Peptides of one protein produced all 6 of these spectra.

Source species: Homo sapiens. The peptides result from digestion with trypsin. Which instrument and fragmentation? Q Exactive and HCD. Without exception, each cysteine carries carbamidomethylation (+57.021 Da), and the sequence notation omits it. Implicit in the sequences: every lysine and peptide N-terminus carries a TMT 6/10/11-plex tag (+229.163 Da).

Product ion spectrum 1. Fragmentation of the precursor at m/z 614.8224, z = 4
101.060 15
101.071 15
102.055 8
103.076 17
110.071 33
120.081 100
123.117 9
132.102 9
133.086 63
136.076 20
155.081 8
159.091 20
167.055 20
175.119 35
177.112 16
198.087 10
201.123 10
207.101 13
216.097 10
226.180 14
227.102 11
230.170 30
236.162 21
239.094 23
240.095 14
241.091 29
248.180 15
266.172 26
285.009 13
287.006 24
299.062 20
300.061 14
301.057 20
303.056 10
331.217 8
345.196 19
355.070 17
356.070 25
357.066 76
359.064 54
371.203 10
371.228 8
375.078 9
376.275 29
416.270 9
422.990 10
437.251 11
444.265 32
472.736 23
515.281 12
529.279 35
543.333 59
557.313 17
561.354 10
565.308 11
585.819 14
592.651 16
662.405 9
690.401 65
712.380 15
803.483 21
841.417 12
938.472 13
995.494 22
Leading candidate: DVVFLIDGSQSAGPEFQYVR
ID confidence: 99%
Fragment matches: 101.071: immonium Q; 102.055: immonium E; 120.081: immonium F; 136.076: immonium Y; 175.119: y1; 198.087: SAG-H2O internal; 216.097: SAG internal; 230.170: cleaved tag; 345.196: b1; 416.270: a2; 437.251: y3; 444.265: b2; 543.333: b3; 565.308: y4; 662.405: a4; 690.401: b4; 712.380: y5; 803.483: b5; 841.417: y6; 938.472: y7; 995.494: y8

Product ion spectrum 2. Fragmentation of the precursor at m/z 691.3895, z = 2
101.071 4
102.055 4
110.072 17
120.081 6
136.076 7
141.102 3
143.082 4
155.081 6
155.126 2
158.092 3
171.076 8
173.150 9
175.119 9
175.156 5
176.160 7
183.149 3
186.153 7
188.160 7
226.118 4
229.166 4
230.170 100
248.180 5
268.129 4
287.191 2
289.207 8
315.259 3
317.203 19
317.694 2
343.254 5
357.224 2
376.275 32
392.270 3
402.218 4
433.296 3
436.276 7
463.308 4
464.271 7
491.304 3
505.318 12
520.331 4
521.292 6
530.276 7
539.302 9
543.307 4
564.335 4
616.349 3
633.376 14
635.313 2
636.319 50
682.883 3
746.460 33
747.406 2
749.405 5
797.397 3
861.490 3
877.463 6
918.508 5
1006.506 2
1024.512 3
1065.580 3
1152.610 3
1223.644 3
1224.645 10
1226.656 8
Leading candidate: SFGDLQEK
ID confidence: 99%
Fragment matches: 101.071: immonium Q; 102.055: immonium E; 120.081: immonium F; 230.170: cleaved tag; 289.207: a1; 317.203: b1; 376.275: y1; 436.276: a2; 464.271: b2; 505.318: y2; 521.292: b3; 616.349: y3-NH3; 633.376: y3; 636.319: b4; 682.883: precursor-NH3(2+); 746.460: y4; 749.405: b5; 861.490: y5; 877.463: b6; 918.508: y6; 1006.506: b7; 1065.580: y7

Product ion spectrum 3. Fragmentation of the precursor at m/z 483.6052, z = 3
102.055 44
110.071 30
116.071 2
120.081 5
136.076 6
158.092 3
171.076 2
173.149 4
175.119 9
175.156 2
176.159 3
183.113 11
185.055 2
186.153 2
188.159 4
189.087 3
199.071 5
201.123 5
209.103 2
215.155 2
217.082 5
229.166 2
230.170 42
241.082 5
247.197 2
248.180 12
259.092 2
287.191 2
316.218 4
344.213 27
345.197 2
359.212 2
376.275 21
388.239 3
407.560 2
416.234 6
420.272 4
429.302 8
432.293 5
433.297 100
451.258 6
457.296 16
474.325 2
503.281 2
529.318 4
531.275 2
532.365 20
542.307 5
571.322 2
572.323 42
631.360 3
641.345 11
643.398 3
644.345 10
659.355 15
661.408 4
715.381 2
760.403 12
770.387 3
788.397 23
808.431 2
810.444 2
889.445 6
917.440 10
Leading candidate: NIDSEEVGK
ID confidence: 99%
Fragment matches: 102.055: immonium E; 189.087: SE-CO internal; 199.071: SE-H2O internal; 217.082: SE internal; 230.170: cleaved tag; 241.082: EE-H2O internal; 259.092: EE internal; 316.218: a1; 344.213: b1; 376.275: y1; 429.302: a2; 433.297: y2; 457.296: b2; 532.365: y3; 572.323: b3; 631.360: a4; 641.345: b4-H2O; 643.398: y4-H2O; 659.355: b4; 661.408: y4; 760.403: a5; 770.387: b5-H2O; 788.397: b5; 889.445: a6; 917.440: b6

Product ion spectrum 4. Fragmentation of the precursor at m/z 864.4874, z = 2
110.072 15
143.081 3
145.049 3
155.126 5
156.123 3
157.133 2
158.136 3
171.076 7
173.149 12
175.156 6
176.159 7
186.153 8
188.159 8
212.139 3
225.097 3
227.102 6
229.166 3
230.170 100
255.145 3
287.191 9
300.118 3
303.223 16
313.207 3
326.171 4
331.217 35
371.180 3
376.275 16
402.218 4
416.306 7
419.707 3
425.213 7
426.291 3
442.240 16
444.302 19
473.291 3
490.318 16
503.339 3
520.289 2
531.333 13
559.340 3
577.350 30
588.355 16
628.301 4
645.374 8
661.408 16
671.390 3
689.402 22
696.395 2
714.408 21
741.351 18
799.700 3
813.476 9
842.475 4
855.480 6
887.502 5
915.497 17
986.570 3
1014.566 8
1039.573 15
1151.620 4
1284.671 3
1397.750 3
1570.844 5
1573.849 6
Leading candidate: TLSGTPEVHSNK
ID confidence: 99%
Fragment matches: 110.072: immonium H; 225.097: HS internal; 227.102: PE internal; 230.170: cleaved tag; 303.223: a1; 326.171: PEV internal; 331.217: b1; 376.275: y1; 416.306: a2; 426.291: b2-H2O; 444.302: b2; 473.291: y2-NH3; 490.318: y2; 503.339: a3; 520.289: y7(2+); 531.333: b3; 559.340: y3-H2O; 577.350: y3; 588.355: b4; 661.408: a5; 671.390: b5-H2O; 689.402: b5; 696.395: y4-H2O; 714.408: y4; 813.476: y5; 855.480: precursor-H2O(2+); 887.502: a7; 915.497: b7; 986.570: a8; 1014.566: b8; 1039.573: y7; 1151.620: b9; 1284.671: y10; 1397.750: y11

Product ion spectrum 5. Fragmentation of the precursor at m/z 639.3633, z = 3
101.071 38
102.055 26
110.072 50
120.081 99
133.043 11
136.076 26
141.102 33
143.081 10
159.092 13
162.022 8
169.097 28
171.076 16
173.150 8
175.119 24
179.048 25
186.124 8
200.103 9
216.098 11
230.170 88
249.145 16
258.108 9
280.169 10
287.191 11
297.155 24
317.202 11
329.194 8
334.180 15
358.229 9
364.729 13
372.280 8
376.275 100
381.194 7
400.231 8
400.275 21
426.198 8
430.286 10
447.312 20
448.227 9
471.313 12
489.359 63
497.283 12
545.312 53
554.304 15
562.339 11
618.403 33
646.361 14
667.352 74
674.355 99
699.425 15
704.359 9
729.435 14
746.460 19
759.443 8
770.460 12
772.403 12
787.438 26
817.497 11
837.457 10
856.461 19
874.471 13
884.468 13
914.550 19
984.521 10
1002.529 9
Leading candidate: SLDEISQPAQELK
ID confidence: 99%
Fragment matches: 101.071: immonium Q; 102.055: immonium E; 230.170: cleaved tag; 297.155: QPA internal; 317.202: b1; 364.729: y4-H2O(2+); 376.275: y1; 426.198: PAQE internal; 430.286: b2; 489.359: y2; 545.312: b3; 618.403: y3; 646.361: a4; 674.355: b4; 729.435: y4-NH3; 746.460: y4; 759.443: a5; 787.438: b5; 817.497: y5; 856.461: b6-H2O; 874.471: b6; 914.550: y6; 984.521: b7-H2O; 1002.529: b7

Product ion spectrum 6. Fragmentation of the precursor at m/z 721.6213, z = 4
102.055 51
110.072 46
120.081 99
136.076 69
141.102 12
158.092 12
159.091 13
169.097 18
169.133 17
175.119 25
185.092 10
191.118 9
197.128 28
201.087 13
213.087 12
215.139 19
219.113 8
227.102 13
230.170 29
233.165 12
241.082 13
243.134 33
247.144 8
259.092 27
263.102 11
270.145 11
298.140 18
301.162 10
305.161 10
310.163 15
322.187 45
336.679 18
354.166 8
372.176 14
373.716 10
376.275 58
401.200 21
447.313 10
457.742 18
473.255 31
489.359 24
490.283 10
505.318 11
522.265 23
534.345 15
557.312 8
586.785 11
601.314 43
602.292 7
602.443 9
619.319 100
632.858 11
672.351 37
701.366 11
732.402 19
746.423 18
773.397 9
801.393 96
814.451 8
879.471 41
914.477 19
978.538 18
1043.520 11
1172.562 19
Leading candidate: GADQAELEEIAFDSSLVFIPAEFR
ID confidence: 99%
Fragment matches: 102.055: immonium E; 120.081: immonium F; 141.102: PA-CO internal; 158.092: y1-NH3; 169.097: PA internal; 175.119: y1; 191.118: AF-CO internal; 201.087: AE internal; 215.139: EL-CO internal; 219.113: AF internal; 230.170: cleaved tag; 241.082: EE-H2O internal; 243.134: EL internal; 247.144: VF internal; 259.092: EE internal; 263.102: FD internal; 298.140: PAE internal; 305.161: y2-NH3; 310.163: y5(2+); 322.187: y2; 354.166: ELE-H2O internal; 372.176: ELE internal; 473.255: b3; 522.265: y4; 601.314: b4; 602.292: y5-NH3; 619.319: y5; 672.351: b5; 732.402: y6; 773.397: a6; 801.393: b6; 879.471: y7; 914.477: b7; 978.538: y8; 1043.520: b8; 1172.562: b9

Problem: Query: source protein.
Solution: Collagen alpha-3(VI) chain (COL6A3, P12111).